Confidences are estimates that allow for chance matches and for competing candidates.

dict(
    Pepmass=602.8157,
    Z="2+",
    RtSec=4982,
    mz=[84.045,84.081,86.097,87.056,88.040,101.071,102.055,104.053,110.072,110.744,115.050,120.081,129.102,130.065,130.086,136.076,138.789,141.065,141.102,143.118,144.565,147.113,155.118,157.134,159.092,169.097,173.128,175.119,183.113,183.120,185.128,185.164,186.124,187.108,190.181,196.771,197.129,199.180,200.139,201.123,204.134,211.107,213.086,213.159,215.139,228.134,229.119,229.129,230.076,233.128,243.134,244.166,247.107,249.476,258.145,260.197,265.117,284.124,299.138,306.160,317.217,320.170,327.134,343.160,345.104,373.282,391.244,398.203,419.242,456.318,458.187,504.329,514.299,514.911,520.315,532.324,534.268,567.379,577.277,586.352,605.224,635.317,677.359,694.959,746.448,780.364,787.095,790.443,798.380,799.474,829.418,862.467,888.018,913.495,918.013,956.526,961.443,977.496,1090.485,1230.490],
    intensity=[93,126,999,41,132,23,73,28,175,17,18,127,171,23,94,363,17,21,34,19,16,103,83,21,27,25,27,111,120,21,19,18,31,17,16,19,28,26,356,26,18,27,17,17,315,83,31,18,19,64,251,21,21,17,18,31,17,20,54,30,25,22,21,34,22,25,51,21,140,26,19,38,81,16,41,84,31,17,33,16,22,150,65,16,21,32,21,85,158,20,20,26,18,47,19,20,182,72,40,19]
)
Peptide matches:
1. NLDNDIM[Oxidation]LIK, likely, 65%
2. NIDNDIM[Oxidation]LIK, unlikely, 35%
The I/L forms fit the peaks equally well.
Measured neutral mass: 1203.617 Da
Assigned peaks, taking the likeliest candidate: 147.113 is y1+, 260.197 is y2+, 373.282 is y3+, 520.315 is y4+, 862.467 is y7+, 977.496 is y8+, 228.134 is b2+, 343.160 is b3+, 129.102 is y1-H2O+, 130.086 is y1-NH3+, 456.318 is y4-CH4SO+, 913.495 is y8-CH4SO+, 211.107 is b2-NH3+, 87.056 is a1+, 200.139 is a2+, 345.104 is internal DND, 458.187 is internal LDND, 84.081 is K-NH3 immonium, 86.097 is L/I immonium, 88.040 is D immonium, 104.053 is M immonium

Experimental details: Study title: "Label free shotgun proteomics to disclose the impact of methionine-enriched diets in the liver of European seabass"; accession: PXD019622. Sampled organism(s): Dicentrarchus labrax. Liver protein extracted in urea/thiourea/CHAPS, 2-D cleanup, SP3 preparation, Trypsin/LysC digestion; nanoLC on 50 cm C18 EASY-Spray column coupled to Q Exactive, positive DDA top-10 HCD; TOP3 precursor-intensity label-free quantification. Sample conditions: material: liver; time: 85 days of feeding. Peptides were generated by digestion with trypsin. The mass spectrometer used for acquisition was Q Exactive.